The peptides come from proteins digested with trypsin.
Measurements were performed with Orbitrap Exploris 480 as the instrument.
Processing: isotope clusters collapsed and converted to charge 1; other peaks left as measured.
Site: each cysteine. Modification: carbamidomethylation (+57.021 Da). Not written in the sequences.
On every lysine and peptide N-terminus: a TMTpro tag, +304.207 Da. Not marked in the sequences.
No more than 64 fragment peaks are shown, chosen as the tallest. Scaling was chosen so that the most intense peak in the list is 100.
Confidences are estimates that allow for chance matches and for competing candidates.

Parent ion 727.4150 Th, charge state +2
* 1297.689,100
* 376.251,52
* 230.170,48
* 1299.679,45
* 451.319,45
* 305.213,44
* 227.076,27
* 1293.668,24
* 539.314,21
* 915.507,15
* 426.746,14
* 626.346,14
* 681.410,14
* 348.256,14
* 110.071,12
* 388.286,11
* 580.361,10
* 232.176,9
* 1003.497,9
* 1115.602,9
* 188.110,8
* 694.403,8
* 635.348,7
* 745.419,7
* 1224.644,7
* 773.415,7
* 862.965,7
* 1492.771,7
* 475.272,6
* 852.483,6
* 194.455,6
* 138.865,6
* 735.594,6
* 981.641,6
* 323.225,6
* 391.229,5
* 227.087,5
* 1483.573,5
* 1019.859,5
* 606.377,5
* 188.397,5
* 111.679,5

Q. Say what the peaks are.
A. 305.213 = tag ion | 348.256 = a1 | 376.251 = b1 | 451.319 = y1 | 539.314 = b2 | 580.361 = y2 | 626.346 = b3 | 681.410 = y3 | 745.419 = a4 | 773.415 = b4 | 915.507 = y5 | 1003.497 = b6

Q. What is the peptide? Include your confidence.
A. AYSFTEK, very high, 99%

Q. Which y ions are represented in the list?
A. y1, y2, y3 and y5.

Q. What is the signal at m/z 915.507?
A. At m/z 915.507: y5, corresponding to the last 5 residues (SFTEK), charge 1+.

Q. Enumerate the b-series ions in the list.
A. b1, b2, b3, b4 and b6.